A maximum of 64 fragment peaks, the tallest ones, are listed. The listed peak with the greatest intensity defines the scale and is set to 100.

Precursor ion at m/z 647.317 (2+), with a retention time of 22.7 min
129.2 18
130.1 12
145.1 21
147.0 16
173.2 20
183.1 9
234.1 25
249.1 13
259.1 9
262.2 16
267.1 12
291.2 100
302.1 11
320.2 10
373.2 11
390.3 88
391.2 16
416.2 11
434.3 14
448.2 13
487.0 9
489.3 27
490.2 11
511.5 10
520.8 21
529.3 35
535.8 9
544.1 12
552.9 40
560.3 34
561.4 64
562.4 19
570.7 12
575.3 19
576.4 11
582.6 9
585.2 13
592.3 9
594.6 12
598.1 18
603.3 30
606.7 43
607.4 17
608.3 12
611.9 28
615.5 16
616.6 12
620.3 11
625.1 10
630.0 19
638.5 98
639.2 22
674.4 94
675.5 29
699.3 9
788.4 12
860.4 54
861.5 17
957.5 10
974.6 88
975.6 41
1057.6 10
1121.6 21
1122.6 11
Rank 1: ATM[Oxidation]NWNAVVGSK, near certain
Modifications: oxidation on M3
Theoretical neutral mass: 1292.6183 Da
Intensity explained: 67%
Cleavages seen: 11 of 11
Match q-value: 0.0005
Source protein: Phage protein (Ccel_3308, B8I141)
Residues: 97-108
Neutral mass: 1292.619 Da
Residues whose order the peaks leave open: none
Peaks accounted for: 291.2: y3 | 638.5: precursor-H2O++ | 674.4: y7 | 390.3: y4 | 974.6: y9 | 561.4: y10++ | 860.4: y8 | 975.6: y9 isotope | 560.3: y6 | 603.3: b5-NH3 | 675.5: y7 isotope | 611.9: y11++ | 489.3: y5 | 234.1: y2 | 145.1: a2 | 1121.6: y10 | 173.2: b2 | 129.2: y1-H2O | 861.5: y8 isotope | 391.2: y4 isotope | 147.0: y1 | 434.3: b4 | 788.4: b7-NH3 | 302.1: b3-H2O | 490.2: y5 isotope | 1122.6: y10 isotope | 416.2: b4-H2O | 620.3: b5 | 957.5: y9-NH3 | 320.2: b3 | 592.3: a5

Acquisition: The sample: organism: Ruminiclostridium cellulolyticum + Desulfovibrio vulgaris + Methanospirillum hungatei + Methanosaeta concilii; strain: H10 + Hildenborough + JF-1 + GP6; material: cells (quad-culture cell pellet); medium: modified VM medium with 10 g/L cellulose. Protease for the digest: trypsin. Tandem mass spectra were obtained on LTQ Orbitrap Elite by means of HCD fragmentation. Fragment m/z values are accurate only to about 0.5.